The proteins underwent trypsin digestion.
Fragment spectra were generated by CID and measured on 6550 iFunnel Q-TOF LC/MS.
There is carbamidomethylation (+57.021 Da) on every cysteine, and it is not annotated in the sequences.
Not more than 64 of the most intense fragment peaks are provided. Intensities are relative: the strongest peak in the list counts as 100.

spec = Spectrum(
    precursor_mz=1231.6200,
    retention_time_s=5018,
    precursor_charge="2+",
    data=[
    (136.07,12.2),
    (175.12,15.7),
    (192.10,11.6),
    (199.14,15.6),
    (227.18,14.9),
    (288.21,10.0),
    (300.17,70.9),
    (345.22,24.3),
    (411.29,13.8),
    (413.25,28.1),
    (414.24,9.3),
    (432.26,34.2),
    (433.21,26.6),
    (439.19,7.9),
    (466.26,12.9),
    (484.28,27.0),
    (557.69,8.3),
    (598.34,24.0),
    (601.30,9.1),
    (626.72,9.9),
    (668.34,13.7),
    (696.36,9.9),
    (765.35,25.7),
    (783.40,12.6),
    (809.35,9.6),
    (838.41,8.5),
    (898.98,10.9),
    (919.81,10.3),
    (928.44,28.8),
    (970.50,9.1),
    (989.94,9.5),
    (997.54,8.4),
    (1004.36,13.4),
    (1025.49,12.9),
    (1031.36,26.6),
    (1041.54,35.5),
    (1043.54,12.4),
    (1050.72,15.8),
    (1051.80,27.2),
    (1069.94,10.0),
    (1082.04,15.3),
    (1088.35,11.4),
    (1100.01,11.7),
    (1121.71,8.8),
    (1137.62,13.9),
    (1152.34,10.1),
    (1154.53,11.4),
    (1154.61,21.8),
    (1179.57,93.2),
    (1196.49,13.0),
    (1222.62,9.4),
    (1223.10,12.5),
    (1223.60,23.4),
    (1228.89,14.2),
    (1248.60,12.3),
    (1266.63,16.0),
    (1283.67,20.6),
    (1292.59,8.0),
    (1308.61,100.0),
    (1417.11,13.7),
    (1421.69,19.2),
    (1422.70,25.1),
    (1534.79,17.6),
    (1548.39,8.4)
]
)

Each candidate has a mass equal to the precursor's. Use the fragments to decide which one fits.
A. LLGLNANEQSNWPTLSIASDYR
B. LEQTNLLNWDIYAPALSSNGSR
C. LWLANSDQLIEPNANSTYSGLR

Answer: C (LWLANSDQLIEPNANSTYSGLR). Matched b and y ions by option: 2 for A, 2 for B and 20 for C.

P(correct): 99%
Peaks accounted for:
y1	175.12
y2	288.21
b2	300.17
y3	345.22
b3	413.25
y4	432.26
b4	484.28
b5	598.34
b6-NH3	668.34
y6	696.36
y7	783.40
b8	928.44
y19^2	1025.49
b9	1041.54
y20^2	1082.04
b10	1154.61
y11	1179.57
p-H2O^2	1222.62
p-NH3^2	1223.10
p-NH3^2 13C	1223.60
b11-NH3	1266.63
b11	1283.67
y12	1308.61
y13	1421.69
y13 13C	1422.70
y14	1534.79